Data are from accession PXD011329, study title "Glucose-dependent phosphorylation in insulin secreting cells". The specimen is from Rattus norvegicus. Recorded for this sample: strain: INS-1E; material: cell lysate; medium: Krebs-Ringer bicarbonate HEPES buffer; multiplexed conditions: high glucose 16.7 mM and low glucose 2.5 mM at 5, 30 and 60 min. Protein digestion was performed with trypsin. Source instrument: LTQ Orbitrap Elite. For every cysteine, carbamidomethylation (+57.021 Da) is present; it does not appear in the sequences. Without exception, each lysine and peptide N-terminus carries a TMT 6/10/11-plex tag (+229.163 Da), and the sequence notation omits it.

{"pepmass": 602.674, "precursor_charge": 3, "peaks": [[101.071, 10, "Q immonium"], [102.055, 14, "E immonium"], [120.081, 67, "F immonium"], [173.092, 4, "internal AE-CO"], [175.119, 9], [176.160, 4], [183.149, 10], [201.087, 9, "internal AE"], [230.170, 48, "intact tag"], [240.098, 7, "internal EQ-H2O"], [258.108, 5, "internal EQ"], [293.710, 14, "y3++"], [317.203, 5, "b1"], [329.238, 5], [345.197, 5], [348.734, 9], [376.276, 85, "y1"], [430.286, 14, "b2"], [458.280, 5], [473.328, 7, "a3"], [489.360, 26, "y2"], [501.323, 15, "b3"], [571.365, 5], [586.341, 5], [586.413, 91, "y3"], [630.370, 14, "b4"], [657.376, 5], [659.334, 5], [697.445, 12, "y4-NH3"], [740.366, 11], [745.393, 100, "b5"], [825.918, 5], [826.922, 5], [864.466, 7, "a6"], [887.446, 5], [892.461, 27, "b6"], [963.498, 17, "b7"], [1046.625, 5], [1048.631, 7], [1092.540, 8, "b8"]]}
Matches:
1. SLAEDFAEQPIK (confidence 0.99)
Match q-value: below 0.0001